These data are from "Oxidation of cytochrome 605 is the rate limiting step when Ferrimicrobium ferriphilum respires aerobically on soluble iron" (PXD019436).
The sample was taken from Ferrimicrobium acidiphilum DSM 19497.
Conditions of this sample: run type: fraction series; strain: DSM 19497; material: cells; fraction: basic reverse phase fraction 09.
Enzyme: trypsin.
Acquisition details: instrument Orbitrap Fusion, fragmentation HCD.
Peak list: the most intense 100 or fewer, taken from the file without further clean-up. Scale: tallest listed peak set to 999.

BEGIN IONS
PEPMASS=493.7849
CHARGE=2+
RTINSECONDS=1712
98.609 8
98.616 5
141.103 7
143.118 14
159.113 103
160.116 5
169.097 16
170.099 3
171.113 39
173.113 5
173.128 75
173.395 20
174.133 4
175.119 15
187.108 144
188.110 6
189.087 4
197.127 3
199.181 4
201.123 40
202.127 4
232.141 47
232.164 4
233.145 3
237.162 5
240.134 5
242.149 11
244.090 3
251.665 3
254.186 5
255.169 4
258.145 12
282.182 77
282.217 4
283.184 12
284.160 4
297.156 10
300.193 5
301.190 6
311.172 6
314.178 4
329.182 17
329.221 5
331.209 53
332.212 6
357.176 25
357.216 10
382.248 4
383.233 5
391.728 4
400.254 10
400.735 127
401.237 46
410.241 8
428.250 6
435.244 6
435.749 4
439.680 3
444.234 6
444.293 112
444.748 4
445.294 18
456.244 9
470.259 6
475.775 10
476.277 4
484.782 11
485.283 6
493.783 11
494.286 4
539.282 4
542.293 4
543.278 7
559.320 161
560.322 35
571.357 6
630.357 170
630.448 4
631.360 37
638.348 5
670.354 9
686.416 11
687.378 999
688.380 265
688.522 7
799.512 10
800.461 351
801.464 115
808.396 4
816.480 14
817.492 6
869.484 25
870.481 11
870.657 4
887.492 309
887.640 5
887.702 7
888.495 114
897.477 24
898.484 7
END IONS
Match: VSIGADLVGR
ID confidence: near certain
Competing matches: n/a
Modified residues: none
Calculated monoisotopic mass: 985.5556 Da
Intensity explained: 93%
Cleavages seen: 9 of 9
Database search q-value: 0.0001
What each peak is: 143.118 internal IG-CO; 159.113 a2; 160.116 a2 isotope; 169.097 b2-H2O; 170.099 b2-H2O isotope; 171.113 internal IG; 173.128 internal SI-CO; 174.133 internal SI-CO isotope; 175.119 y1; 187.108 b2; 188.110 b2 isotope; 201.123 internal SI; 202.127 internal SI isotope; 232.141 y2; 233.145 y2 isotope; 240.134 internal SIG-H2O; 242.149 internal IGA; 258.145 internal SIG; 282.182 b3-H2O; 283.184 b3-H2O isotope; 300.193 b3; 329.182 internal SIGA; 329.221 a4; 331.209 y3; 332.212 y3 isotope; 357.176 internal IGAD; 357.216 b4; 391.728 y8-H2O 2+; 400.254 a5; 400.735 y8 2+; 401.237 y8 2+ isotope; 410.241 b5-H2O; 428.250 b5; 435.244 y9-H2O 2+; 435.749 y9-H2O 2+ isotope; 444.293 y4; 445.294 y4 isotope; 484.782 precursor-H2O 2+; 485.283 precursor-H2O 2+ isotope; 493.783 precursor 2+; 494.286 precursor 2+ isotope; 542.293 y5-NH3; 543.278 b6; 559.320 y5; 560.322 y5 isotope; 630.357 y6; 631.360 y6 isotope; 638.348 b7-H2O; 670.354 y7-NH3; 687.378 y7; 688.380 y7 isotope; 800.461 y8; 801.464 y8 isotope; 869.484 y9-H2O; 870.481 y9-H2O isotope; 887.492 y9; 888.495 y9 isotope